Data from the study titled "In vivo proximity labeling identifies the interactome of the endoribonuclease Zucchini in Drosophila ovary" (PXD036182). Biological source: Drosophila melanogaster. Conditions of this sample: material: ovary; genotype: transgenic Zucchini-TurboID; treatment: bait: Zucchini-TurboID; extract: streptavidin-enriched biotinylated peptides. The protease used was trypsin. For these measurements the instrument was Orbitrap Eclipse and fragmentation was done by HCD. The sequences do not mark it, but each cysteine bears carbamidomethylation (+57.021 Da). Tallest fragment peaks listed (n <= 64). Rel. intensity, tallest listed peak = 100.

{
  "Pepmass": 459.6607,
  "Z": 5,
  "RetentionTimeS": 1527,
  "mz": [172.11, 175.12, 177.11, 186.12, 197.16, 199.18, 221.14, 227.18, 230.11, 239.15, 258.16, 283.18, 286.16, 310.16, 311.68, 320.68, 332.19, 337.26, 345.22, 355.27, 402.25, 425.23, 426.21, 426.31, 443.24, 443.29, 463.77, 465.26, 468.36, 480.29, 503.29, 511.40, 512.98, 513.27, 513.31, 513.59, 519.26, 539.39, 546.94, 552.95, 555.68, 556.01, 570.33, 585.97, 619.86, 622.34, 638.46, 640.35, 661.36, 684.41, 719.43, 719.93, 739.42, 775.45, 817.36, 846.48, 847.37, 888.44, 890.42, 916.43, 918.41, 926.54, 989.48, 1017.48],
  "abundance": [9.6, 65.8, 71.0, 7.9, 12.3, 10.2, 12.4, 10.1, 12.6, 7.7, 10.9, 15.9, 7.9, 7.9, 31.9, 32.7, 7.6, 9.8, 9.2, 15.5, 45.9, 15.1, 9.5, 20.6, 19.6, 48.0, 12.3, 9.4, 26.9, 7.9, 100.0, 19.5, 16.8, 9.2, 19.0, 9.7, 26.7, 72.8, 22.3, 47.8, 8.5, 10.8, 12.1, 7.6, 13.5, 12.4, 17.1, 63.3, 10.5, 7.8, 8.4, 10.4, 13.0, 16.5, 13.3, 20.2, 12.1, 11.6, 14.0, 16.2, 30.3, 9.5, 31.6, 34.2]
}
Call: KLLIAVTSDRGLCGAVHTGVAR
Confidence: confident
Next best: none
PTMs: only the fixed ones
Elemental formula: C98H172N32O29S
Theoretical neutral mass: 2293.2689 Da
Mass error: -0.8 ppm
Cleavages seen: 11 of 21
From protein: ATP synthase subunit gamma, mitochondrial (ATPsyngamma, O01666)
Residues: 93-114
Species: Drosophila melanogaster
Neutral mass: 2293.267 Da
Residues whose order the peaks leave open: K1-L3, S8-A15, V20-A21
Annotated peaks: 175.12 y1, 199.18 LL-CO internal, 227.18 LL internal, 311.68 y6-H2O^2, 320.68 y6^2, 337.26 b3-H2O, 345.22 y3, 355.27 b3, 402.25 y4, 468.36 b4, 503.29 y5, 511.40 a5, 519.26 y15^3, 539.39 b5, 552.95 y16^3, 585.97 y17^3, 622.34 y6-H2O, 638.46 b6, 640.35 y6, 739.42 y7